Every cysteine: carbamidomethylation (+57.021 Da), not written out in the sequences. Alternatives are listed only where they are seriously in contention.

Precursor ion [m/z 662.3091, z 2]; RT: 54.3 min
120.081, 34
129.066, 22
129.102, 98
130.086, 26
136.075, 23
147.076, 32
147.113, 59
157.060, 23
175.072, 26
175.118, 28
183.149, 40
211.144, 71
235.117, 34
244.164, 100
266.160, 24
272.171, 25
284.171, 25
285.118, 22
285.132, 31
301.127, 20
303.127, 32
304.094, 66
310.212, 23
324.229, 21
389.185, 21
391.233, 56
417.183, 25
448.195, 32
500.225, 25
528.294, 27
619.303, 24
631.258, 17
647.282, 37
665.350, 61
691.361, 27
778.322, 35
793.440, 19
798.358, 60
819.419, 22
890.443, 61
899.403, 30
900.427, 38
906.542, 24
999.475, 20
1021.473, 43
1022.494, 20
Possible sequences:
- SSQMAQYHFPK (99%)
Mods: none
Precursor error: -3.1 ppm
Share of listed intensity explained: 49%
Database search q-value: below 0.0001
Protein: Collagen alpha-1(XVIII) chain (Col18a1, A0A8I6GLR1)
Taxon: Rattus norvegicus
Observed mass: 1322.604 Da
Order not fixed by the main ion series: none
Fragment annotation: immonium F 120.081; y1-H2O 129.102; y1-NH3 130.086; immonium Y 136.075; a2 147.076; y1 147.113; b2-H2O 157.060; b2 175.072; y2 244.164; b3-H2O 285.118; b3 303.127; y3 391.233; internal YHF 448.195; internal AQYH 500.225; y4 528.294; y5 691.361; b7-H2O 778.322; y6 819.419; y7 890.443; y8 1021.473

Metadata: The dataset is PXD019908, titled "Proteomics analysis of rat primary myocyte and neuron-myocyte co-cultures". Organism(s): Rattus norvegicus. Peptides were produced with trypsin as the protease. Note that the instrument was Q Exactive.